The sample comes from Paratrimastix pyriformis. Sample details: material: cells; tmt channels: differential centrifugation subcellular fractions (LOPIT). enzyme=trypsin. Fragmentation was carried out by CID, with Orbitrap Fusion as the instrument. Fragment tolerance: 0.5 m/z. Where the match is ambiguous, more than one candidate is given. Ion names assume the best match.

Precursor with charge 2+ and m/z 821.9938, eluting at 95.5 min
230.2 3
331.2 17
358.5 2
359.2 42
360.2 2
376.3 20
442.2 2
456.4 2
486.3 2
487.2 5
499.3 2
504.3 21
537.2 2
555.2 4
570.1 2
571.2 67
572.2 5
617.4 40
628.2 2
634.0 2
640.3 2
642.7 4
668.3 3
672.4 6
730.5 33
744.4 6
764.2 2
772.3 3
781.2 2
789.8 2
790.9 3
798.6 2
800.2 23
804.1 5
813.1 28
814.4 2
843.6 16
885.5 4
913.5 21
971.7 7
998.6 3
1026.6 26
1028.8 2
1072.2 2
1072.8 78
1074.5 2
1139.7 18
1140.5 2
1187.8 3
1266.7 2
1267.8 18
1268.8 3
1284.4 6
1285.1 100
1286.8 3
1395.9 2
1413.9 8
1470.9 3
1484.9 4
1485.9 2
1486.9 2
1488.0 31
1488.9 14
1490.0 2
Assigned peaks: {"y1 +K(tmt)": 376.3, "y2 +Q": 504.3, "y3 +L": 617.4, "y4 +I": 730.5, "y5 +I": 843.6, "y6 +Q": 971.7, "y7 +T": 1072.8, "y8 +D": 1187.8, "b1 +(tmt)-E": 359.2, "b2 +P": 456.4, "b3 +D": 571.2, "b4 +T": 672.4, "b6 +QI": 913.5, "b7 +I": 1026.6, "b8 +L": 1139.7, "b9 +Q": 1267.8, "y9-H2O": 1266.7, "y9-H2O(2+)": 634.0, "a1": 331.2, "a6": 885.5, "a7": 998.6, "prec-H2O(2+)": 813.1, "b1+i": 360.2, "b3+i": 572.2, "b9+i": 1268.8}
Interpretation: (tmt)-EPDTQIILQK(tmt) (99%)
Modified residues: a TMT 6/10/11-plex tag on the N-terminus and a TMT 6/10/11-plex tag on K10
Elemental formula: C68[13C]8H129N15[15N]2O22
Error: +1.4 ppm
Backbone bonds with an ion: 9 of 9
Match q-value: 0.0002
Species: Paratrimastix pyriformis
Neutral mass: 1641.973 Da
Order not shown by the fragments: none